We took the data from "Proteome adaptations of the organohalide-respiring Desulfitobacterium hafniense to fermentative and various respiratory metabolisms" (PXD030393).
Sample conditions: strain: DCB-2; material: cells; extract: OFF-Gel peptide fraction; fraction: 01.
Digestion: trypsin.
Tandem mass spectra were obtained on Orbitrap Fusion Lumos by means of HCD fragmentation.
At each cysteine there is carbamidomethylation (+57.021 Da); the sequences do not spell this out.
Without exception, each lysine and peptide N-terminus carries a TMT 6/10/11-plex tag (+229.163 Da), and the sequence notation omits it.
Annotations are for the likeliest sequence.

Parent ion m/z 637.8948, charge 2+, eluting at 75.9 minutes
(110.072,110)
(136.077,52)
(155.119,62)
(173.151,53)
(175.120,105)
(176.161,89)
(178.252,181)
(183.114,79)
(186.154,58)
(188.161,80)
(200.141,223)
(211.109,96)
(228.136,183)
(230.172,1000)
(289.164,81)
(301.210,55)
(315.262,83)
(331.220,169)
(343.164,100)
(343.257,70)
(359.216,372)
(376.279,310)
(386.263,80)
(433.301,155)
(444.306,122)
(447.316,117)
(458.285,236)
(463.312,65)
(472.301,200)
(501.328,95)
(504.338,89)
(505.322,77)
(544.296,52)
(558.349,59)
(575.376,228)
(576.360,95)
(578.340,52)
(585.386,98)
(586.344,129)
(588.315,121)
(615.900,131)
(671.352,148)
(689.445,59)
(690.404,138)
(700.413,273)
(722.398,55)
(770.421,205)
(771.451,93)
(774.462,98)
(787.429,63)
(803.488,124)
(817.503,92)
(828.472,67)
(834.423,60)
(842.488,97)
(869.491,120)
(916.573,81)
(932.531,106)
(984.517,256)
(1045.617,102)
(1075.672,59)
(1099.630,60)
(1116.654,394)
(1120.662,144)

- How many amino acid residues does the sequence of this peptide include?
  Number of residues: 8.

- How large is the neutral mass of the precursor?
  Mass (neutral) 1273.775 Da, computed as (m/z − 1.00728) × 2.

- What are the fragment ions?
  y1 +K = 376.279 | y2 +G = 433.301 | y3 +A = 504.338 | y4 +A = 575.376 | y5 +D = 690.404 | y6 +I = 803.488 | y7 +I = 916.573 | b1 +E = 359.216 | b2 +I = 472.301 | b3 +I = 585.386 | b4 +D = 700.413 | b5 +A = 771.451 | b6 +A = 842.488 | y4-NH3 = 558.349 | a1 = 331.220 | a2 = 444.306 | cleaved tag = 230.172

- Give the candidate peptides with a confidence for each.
  EIIDAAGK (firm, 99%)